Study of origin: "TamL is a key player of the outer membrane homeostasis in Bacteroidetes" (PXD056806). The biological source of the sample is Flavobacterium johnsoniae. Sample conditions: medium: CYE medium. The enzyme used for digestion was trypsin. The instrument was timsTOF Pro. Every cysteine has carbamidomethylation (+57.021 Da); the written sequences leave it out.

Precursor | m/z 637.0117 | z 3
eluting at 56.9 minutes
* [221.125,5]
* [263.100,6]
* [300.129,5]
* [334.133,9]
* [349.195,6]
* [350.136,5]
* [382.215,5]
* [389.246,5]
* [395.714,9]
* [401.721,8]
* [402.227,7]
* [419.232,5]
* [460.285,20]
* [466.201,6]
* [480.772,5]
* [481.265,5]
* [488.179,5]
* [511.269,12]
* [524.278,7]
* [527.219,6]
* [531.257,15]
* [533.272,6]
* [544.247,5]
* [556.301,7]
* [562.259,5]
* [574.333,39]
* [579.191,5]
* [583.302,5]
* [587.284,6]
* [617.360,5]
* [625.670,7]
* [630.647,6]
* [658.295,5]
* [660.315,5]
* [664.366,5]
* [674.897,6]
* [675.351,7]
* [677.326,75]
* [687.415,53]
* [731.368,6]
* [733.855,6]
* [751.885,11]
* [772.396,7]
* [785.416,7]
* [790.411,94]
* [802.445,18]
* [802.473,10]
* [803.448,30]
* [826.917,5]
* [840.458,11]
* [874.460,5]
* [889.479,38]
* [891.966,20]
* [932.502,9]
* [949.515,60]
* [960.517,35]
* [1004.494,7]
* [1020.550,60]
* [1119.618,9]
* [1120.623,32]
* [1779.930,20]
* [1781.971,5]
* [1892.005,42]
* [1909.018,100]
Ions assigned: 389.246 y3; 460.285 y4; 574.333 y5; 687.415 y6; 802.445 y7; 401.721 y7^2+; 949.515 y8; 1020.550 y9; 1119.618 y10; 677.326 b6; 790.411 b7; 395.714 b7^2+; 889.479 b8; 960.517 b9; 785.416 y7-NH3; 531.257 b5-NH3; 772.396 b7-H2O; 751.885 b14-H2O^2+; 1909.018 parent; 300.129 internal NAN
Call: KTFGNEIVAFDLNANKK
Chance of being right: 99%
Mods: none | Chemical formula: C86H137N23O26 | Monoisotopic mass: 1908.0105 Da | Mass error: +1.4 ppm | Taxon: Flavobacterium johnsoniae